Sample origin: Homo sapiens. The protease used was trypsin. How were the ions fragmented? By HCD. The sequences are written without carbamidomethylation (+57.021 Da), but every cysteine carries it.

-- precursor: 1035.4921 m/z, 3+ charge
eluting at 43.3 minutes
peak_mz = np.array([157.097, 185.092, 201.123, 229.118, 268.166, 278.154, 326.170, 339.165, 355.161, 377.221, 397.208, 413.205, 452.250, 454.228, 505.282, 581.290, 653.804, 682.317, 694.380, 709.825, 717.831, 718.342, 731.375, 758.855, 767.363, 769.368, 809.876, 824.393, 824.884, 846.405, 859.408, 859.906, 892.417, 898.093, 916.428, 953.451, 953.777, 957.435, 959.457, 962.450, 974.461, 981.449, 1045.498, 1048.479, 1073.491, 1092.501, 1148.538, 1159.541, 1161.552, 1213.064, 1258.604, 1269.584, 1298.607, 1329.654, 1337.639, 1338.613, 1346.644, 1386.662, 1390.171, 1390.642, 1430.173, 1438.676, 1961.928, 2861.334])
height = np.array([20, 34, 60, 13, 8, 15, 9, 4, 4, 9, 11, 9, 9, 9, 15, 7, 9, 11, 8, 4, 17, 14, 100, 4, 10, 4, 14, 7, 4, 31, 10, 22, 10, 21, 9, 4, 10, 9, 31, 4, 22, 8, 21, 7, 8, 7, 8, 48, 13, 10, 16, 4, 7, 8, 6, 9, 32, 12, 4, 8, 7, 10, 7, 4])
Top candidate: DLPSPGLELSGDHASNQGAVNAQDPEGAVMK [firm, 99%]
PTMs: none | Elemental formula: C129H206N38O49S | Intensity explained: 73% | Bonds covered: 19 of 30 | Stretches of unproven order: D1-L2, P5-G6, L9-S10, G11-D12, H13-Q17, P25-E26, G27-A28, M30-K31
Fragment matches: internal PS-CO at 157.097, internal PS at 185.092, a2 at 201.123, b2 at 229.118, internal PGL at 268.166, y2 at 278.154, b3 at 326.170, internal PSPG at 339.165, internal PEGA at 355.161, y3 at 377.221, internal PGLE at 397.208, b4 at 413.205, internal PSPGL at 452.250, internal PEGAV at 454.228, y5 at 505.282, internal PSPGLE at 581.290, y7 at 731.375, y8 at 846.405, b17 2+ at 859.906, y19-H2O 2+ at 953.451, y9-NH3 at 957.435, y29 3+ at 959.457, y19 2+ at 962.450, y9 at 974.461, y10 at 1045.498, y21 2+ at 1048.479, y23 2+ at 1148.538, y11 at 1159.541, y24 2+ at 1213.064, y12 at 1258.604, y25 2+ at 1269.584, y13 at 1329.654, y27-H2O 2+ at 1337.639, y27 2+ at 1346.644, y14 at 1386.662, y28 2+ at 1390.171, y29-NH3 2+ at 1430.173, y29 2+ at 1438.676